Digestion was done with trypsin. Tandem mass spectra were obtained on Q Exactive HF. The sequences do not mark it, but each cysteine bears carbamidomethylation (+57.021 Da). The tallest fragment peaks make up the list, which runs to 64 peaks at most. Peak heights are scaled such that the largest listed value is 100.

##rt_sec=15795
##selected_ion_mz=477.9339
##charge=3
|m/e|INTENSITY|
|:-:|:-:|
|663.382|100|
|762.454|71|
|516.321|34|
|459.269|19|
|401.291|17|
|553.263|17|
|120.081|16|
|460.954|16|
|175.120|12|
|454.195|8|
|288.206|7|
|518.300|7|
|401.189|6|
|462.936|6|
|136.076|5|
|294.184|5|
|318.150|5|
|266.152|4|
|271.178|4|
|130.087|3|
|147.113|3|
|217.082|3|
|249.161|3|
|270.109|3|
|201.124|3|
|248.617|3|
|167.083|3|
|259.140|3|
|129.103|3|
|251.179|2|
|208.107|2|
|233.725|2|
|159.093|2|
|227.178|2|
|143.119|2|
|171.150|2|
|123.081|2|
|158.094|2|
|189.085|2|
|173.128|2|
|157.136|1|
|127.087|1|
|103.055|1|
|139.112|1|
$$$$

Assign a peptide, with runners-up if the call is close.
1. TDAPSVVVFDILR	confident

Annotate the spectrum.
immonium F 120.08, y1-NH3 158.09, y1 175.12, a2 189.09, b2 217.08, IL internal 227.18, b3-H2O 270.11, y2-NH3 271.18, y2 288.21, y3 401.29, b5-H2O 454.20, y4 516.32, b6-H2O 553.26, y5 663.38, y6 762.45

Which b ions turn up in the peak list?
b2.

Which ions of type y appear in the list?
y1, y2, y3, y4, y5 and y6.

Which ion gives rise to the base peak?
The ion y5 gives the peak at m/z 663.382; it corresponds to the last 5 residues (FDILR), charge 1+.

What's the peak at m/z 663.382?
m/z 663.382 represents y5, namely the last 5 residues (FDILR), charge 1+.